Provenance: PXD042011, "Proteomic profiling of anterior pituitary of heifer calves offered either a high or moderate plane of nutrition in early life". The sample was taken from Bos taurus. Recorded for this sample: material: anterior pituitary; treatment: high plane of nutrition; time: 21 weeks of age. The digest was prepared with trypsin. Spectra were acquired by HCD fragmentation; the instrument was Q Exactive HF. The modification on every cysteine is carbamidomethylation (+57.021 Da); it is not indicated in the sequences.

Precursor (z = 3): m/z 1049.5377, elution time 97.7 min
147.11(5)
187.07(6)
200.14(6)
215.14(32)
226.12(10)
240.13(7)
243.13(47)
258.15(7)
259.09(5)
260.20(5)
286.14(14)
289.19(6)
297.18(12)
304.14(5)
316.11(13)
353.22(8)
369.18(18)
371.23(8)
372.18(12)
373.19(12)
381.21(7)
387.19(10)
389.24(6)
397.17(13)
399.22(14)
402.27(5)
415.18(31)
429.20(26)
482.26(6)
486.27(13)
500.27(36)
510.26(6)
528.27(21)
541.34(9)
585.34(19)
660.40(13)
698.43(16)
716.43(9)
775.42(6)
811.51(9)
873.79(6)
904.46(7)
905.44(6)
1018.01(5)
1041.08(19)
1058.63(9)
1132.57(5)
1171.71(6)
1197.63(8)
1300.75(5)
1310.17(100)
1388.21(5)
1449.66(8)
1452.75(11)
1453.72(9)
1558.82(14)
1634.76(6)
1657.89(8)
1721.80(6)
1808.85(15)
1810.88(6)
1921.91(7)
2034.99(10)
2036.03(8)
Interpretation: IEEGVPQFLVLISSGKSDDEVEDSAIELK, probability 0.99
PTMs: none; Chemical formula: C138H224N32O51; Calculated monoisotopic mass: 3145.5918 Da; Precursor error: -0.2 ppm; Share of listed intensity explained: 70%; Protein: Collagen alpha-3(VI) chain (COL6A3, E1BB91); Residues: 1331-1359; Organism: Bos taurus; Observed mass: 3145.591 Da; Residues the ladder does not order: I1-E2, P6-Q7, F8-V10, G15-K16, S17-D19, E20-V21, S24-I26
Assignments:
m/z 147.11: y1
m/z 187.07: internal-EG
m/z 215.14: a2
m/z 226.12: internal-PQ
m/z 243.13: b2
m/z 259.09: internal-EE
m/z 260.20: y2
m/z 286.14: internal-EGV
m/z 316.11: internal-EEG
m/z 371.23: y3-H2O
m/z 372.18: b3
m/z 373.19: internal-PQF
m/z 387.19: internal-DSAI
m/z 389.24: y3
m/z 415.18: internal-EEGV
m/z 429.20: b4
m/z 486.27: internal-PQFL
m/z 500.27: a5
m/z 510.26: b5-H2O
m/z 528.27: b5
m/z 585.34: internal-PQFLV
m/z 660.40: y6
m/z 698.43: internal-PQFLVL
m/z 775.42: y7
m/z 904.46: y8
m/z 1018.01: y19^2
m/z 1132.57: y10
m/z 1197.63: y22^2
m/z 1310.17: y24^2
m/z 1388.21: y26^2
m/z 1449.66: y13
m/z 1452.75: y27^2
m/z 1634.76: y15
m/z 1721.80: y16
m/z 1808.85: y17
m/z 1921.91: y18
m/z 2034.99: y19